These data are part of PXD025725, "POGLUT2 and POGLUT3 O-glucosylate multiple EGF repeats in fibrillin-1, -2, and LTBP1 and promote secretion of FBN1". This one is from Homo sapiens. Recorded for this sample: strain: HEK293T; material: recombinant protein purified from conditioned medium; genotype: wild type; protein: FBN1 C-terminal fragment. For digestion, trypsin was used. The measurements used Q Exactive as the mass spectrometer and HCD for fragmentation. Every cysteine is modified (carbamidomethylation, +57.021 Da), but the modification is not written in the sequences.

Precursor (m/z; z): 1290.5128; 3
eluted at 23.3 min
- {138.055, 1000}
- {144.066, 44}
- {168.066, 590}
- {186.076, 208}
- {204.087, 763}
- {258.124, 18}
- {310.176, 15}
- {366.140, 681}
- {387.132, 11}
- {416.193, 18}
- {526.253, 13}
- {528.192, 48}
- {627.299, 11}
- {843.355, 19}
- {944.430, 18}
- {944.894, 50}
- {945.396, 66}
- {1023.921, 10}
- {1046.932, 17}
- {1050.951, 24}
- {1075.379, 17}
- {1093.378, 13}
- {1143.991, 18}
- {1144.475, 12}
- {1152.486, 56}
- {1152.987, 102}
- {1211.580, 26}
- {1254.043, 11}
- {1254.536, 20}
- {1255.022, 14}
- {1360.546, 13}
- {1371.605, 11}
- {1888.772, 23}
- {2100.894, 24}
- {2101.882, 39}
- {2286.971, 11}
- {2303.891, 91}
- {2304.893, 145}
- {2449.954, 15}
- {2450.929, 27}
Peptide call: AWGTPCEMCPAVNTSEYK with an N-glycan of about 1769 Da, composition not settled
Posterior probability: 0.90
Assigned peaks: y2 (310.176), y4 (526.253), y5 (627.299), y14²⁺ (843.355), b2 (258.124), b4 (416.193), b12 (1360.546), b9-H2O (1075.379), HexNAc fragment (138.055), HexNAc fragment (144.066), HexNAc-2H2O (168.066), HexNAc-H2O (186.076), HexNAc (204.087), HexHexNAc (366.140), Hex2HexNAc (528.192), Y0²⁺ (1050.951), Y1²⁺ (1152.486), Y0 (2100.894), int(PCE) (387.132), Y1²⁺+i (1152.987), Y0+i (2101.882)